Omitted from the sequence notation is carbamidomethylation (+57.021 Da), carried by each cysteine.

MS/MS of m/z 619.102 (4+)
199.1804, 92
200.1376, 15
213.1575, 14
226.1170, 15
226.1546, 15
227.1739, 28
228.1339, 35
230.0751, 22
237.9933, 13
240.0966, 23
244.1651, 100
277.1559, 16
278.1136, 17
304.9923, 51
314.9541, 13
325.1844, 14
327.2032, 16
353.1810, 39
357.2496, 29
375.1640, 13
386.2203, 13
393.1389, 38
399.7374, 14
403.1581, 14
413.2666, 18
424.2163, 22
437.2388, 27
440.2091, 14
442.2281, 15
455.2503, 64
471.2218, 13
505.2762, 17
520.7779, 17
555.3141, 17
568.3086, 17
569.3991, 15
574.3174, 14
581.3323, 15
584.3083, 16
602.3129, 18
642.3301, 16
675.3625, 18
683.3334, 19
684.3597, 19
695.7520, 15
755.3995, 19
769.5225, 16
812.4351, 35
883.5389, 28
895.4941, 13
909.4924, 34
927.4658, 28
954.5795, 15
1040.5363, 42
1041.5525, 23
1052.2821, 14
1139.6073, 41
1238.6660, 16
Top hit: LLDVKDPQVVQVVLDGLHNMLK
Match confidence: probable
Other contenders: none
Mods: none
Intensity explained: 37%
Backbone bonds with an ion: 11 of 21
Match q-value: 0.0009
Neutral mass: 2472.379 Da
Residues the ladder does not order: D3-D6, P7-Q8, V9-Q11, N19-K22
Fragment matches:
505.28	y4+
642.33	y5+
755.40	y6+
812.44	y7+
927.47	y8+
1040.54	y9+
520.78	y9++
1139.61	y10+
1238.67	y11+
895.49	y16++
227.17	b2+
909.49	b8+
455.25	b8++
675.36	y12-NH3++
199.18	a2+
325.18	internal-PQV
440.21	internal-DPQV

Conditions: Enzymatic digestion was performed using trypsin. Tandem mass spectra were obtained on Q Exactive HF-X by means of HCD fragmentation.